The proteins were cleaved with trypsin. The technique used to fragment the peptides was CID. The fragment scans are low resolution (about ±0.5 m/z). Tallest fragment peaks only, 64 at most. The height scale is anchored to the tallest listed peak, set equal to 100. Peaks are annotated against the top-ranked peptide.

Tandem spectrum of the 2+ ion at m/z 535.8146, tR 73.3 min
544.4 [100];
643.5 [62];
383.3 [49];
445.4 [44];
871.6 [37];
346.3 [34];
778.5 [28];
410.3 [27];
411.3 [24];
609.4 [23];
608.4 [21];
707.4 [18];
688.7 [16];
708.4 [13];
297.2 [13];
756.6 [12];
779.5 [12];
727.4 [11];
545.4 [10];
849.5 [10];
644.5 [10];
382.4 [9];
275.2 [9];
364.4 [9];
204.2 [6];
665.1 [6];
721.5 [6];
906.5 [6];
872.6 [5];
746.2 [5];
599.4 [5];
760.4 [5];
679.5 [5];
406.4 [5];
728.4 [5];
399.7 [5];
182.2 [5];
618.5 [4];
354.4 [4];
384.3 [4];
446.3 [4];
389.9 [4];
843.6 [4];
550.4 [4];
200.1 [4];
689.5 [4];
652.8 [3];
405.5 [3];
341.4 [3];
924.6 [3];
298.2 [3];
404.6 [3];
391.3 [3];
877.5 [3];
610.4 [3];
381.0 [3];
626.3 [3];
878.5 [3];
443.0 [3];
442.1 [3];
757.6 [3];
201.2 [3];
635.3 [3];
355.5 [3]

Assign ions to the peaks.
  204.2 y2
  275.2 y3
  346.3 y4
  445.4 y5
  544.4 y6
  643.5 y7
  756.6 y8
  871.6 y9
  200.1 b2
  182.2 b2-H2O
  297.2 b3-H2O
  410.3 b4-H2O
  608.4 b6-H2O
  609.4 b6-NH3
  707.4 b7-H2O
  778.5 b8-H2O
  849.5 b9-H2O
  906.5 b10-H2O
  446.3 y5 M+1
  545.4 y6 M+1
  610.4 b6-NH3 M+1
  644.5 y7 M+1
  757.6 y8 M+1
  872.6 y9 M+1

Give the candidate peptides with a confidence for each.
- QADLVVVAAGK (secure, 99%)

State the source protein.
Bifunctional protein FolD (folD, Q6MI74, Bdellovibrio bacteriovorus), residues 201 to 211.

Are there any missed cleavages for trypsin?
Zero.

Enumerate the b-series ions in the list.
b2.